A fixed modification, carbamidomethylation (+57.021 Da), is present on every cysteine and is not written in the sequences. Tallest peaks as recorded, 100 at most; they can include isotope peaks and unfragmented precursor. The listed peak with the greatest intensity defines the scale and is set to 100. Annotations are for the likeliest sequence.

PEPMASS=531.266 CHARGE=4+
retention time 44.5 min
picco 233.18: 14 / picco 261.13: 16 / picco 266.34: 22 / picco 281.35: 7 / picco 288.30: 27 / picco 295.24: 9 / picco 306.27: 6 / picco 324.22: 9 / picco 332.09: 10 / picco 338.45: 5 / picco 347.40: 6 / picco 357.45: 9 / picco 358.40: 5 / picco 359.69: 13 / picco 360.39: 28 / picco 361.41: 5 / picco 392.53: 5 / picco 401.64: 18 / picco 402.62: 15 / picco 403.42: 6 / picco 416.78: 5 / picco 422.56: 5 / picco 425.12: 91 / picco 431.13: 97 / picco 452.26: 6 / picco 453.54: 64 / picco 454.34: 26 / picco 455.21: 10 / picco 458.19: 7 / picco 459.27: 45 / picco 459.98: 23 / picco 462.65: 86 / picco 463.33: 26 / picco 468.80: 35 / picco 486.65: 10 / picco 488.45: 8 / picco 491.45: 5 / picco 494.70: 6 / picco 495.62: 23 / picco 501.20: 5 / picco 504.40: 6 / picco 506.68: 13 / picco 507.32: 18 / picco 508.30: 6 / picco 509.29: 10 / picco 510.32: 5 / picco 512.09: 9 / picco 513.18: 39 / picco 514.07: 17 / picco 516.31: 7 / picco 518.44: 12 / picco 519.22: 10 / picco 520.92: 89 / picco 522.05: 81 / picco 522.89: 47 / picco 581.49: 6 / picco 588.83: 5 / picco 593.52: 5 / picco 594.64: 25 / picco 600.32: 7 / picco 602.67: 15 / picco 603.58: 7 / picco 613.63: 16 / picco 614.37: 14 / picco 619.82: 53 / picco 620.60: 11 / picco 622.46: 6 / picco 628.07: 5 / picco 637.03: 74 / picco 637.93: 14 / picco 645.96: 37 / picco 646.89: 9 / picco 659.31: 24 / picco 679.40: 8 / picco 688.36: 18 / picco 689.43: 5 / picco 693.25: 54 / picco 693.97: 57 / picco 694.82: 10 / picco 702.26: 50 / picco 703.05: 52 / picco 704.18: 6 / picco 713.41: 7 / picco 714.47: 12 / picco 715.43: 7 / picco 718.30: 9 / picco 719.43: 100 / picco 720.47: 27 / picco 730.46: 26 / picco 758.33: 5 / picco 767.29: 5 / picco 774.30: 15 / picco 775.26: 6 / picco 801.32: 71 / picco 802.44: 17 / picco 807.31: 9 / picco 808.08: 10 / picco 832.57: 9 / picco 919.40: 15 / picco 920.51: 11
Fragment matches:
  266.34 y2+
  509.29 y4+
  622.46 y5+
  719.43 y6+
  832.57 y7+
  919.40 y8+
  703.05 y12++
  324.22 b3+
  295.24 b5++
  718.30 b6+
  359.69 b6++
  520.92 b9++
  645.96 b11++
  431.13 b11+++
  702.26 b12++
  468.80 b12+++
  807.31 b14++
  619.82 b16+++
  720.47 y6+ isotope
  920.51 y8+ isotope
Rank 1: HGEQHEGQHYSIPLQDLK(+6)
ID confidence: 0.99
Not ruled out: none close
Chemical formula: C86[13C]6H138N28O30 | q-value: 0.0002 | Organism: Mus musculus | Neutral mass: 2121.035 Da | Order not fixed by the main ion series: H1-E3, Q4-H5, G7-H9, Q15-D16, L17-K18

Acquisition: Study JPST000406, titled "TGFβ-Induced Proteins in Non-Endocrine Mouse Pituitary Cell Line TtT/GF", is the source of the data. Material from Mus musculus was analysed. The proteins were cleaved with trypsin. Mass spectrometer used: LTQ Orbitrap. Expect fragment mass errors of up to 0.5 m/z.